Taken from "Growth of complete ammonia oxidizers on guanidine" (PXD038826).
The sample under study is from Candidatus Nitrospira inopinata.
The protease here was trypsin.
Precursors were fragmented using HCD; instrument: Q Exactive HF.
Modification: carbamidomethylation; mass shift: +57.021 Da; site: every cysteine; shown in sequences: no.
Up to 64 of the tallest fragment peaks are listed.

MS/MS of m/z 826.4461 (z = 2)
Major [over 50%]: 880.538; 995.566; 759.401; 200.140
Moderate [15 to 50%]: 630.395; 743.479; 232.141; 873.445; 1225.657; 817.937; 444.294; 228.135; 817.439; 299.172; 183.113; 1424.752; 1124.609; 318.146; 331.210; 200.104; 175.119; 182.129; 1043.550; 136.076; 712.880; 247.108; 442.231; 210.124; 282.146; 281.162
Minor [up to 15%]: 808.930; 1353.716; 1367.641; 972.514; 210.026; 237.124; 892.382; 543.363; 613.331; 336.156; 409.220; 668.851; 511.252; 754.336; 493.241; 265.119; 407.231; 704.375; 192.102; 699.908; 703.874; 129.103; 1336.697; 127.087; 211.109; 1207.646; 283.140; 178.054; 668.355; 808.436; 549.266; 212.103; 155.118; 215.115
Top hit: QVAQTEN(+0.98)HLSVLVGR (99%)
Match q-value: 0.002
From protein: Outer membrane protein OprM (oprM, A0A0S4KS28)
Protein positions: 233-247
Labelled peaks:
y8+	880.538
y9+	995.566
a2+	200.140
y6+	630.395
y7+	743.479
y2+	232.141
y11+	1225.657
p-NH3++	817.937
y4+	444.294
b2+	228.135
p-H2O++	817.439
b3+	299.172
y13+	1424.752
y10+	1124.609
y3+	331.210
internal AQ	200.104
y1+	175.119
y13++	712.880
b2-H2O+	210.124
b3-NH3+	282.146
b3-H2O+	281.162
y12+	1353.716
b8-NH3+	892.382
y5+	543.363
y11++	613.331
b4-H2O+	409.220
y12-NH3++	668.851
b5-NH3+	511.252
b7-H2O+	754.336
y13-H2O++ M+1	704.375
y13-H2O++	703.874
y12-NH3+	1336.697
b2-NH3+	211.109
y11-H2O+	1207.646
y12-H2O++	668.355
y2-NH3+	215.115